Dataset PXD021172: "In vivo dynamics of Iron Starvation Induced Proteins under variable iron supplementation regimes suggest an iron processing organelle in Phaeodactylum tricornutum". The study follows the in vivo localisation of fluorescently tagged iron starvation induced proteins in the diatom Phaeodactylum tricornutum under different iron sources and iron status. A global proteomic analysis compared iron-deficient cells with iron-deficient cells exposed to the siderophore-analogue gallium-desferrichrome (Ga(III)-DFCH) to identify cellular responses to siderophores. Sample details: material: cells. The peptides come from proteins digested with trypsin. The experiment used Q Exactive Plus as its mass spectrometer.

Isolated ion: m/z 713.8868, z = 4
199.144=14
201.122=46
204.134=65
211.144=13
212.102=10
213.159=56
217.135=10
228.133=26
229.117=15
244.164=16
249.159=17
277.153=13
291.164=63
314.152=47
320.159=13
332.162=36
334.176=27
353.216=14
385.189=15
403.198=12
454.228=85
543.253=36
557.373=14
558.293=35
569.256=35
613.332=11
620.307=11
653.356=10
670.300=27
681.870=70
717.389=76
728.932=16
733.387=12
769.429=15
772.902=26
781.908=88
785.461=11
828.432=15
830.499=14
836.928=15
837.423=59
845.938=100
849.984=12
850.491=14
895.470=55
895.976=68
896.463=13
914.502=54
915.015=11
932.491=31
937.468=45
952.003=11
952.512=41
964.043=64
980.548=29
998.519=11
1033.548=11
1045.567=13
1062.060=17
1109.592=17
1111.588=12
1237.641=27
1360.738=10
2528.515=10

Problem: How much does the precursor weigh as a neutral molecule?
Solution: The expression (m/z − 1.00728) × 4 evaluates to 2851.518 Da.

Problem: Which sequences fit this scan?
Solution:
#1 ISM[Oxidation]LAVVGYLVQEAGVRLPGTIDYSGK - 0.98

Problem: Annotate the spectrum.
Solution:
199.144  int(VV)
201.122  b2
204.134  y2
211.144  int(LP)
213.159  int(LV)
228.133  int(VQ)
229.117  int(ID)
249.159  int(YL-CO)
277.153  int(YL)
291.164  y3
320.159  a3
332.162  int(M[Oxidation]LA)
334.176  int(GYL)
454.228  y4
569.256  y5
613.332  b6-H2O
653.356  y12 2+
681.870  y13 2+
717.389  y14 2+
769.429  b8-H2O
772.902  y15-H2O 2+
781.908  y15 2+
836.928  y16-H2O 2+
837.423  y16-NH3 2+
845.938  y16 2+
895.470  y17 2+
895.976  y17 2+ isotope
932.491  b9-H2O
937.468  y9
952.003  y18 2+
1033.548  y19 2+
1045.567  b10-H2O
1062.060  y20 2+
1111.588  y21 2+

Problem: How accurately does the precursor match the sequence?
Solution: The m/z calculates to 713.8861, so the error is +1.0 ppm.

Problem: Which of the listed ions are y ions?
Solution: y2, y3, y4, y5, y9, y12, y13, y14, y15, y16, y17, y18, y19, y20 and y21.

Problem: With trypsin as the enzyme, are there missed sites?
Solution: Yes: after R17 (1 in all).

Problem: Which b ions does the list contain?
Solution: b2.